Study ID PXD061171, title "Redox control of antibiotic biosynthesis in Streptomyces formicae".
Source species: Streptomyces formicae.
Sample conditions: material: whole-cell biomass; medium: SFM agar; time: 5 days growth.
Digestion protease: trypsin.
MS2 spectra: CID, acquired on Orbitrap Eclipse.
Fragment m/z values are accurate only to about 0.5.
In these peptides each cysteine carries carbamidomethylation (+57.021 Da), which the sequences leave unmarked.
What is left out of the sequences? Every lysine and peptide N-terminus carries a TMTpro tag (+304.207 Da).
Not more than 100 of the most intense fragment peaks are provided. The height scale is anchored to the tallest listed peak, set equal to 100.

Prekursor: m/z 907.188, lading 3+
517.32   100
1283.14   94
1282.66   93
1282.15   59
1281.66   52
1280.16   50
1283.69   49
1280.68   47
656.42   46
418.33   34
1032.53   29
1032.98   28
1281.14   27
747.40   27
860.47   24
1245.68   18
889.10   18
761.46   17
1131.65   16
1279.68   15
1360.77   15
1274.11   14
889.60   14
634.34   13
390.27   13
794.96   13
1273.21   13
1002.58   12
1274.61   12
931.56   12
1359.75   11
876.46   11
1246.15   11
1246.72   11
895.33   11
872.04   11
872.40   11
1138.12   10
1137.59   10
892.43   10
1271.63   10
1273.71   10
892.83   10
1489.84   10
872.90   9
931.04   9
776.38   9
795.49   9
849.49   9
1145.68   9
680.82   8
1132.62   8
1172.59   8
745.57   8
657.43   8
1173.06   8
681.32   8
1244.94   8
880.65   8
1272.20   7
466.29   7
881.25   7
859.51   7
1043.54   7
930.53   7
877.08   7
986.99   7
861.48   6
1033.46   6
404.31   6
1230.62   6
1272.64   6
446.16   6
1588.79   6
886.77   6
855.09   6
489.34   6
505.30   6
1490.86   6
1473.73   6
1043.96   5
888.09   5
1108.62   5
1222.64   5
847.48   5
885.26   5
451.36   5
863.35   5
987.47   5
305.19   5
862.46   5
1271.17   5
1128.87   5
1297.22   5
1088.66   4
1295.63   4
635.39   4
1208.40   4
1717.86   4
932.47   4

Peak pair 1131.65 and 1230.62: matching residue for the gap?
The residue matching the gap of 98.97 is valine (V), residue mass 99.07.

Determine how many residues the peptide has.
The peptide is 20 residues long.

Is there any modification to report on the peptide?
None.

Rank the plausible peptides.
AEELIAAEVENTGKPIGLTR
Confidence in the match: 0.99

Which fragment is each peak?
656.42 (y6), 1032.53 (b14++), 747.40 (b4), 860.47 (b5), 1131.65 (b8), 1360.77 (y10), 634.34 (b3), 794.96 (y12++), 1273.21 (b19++), 1002.58 (b7), 931.56 (b6), 1359.75 (b10), 895.33 (y14++), 1138.12 (b16++), 1489.84 (y11), 1145.68 (y8), 680.82 (y10++ or b10++), 1132.62 (b8 iso1), 1172.59 (y19++), 745.57 (y11++), 657.43 (y6 iso1), 859.51 (y13++), 1043.54 (y17++), 930.53 (y15++), 986.99 (y16++), 861.48 (b5 iso1), 1230.62 (b9), 446.16 (y4), 1588.79 (y12), 505.30 (b2), 1490.86 (y11 iso1), 1473.73 (b11), 1108.62 (y18++), 1222.64 (b18++), 1088.66 (y7), 635.39 (b3 iso1), 1717.86 (y13), 932.47 (b6 iso1)

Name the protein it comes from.
4-aminobutyraldehyde dehydrogenase (KY5_5811, A0A291QGJ3), residues 84 to 103.

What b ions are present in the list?
b2, b3, b4, b5, b6, b7, b8, b9, b10, b11, b14, b16, b18 and b19.

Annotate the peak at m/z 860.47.
m/z 860.47 is labelled b5, which refers to the first 5 residues (AEELI), charge 1+.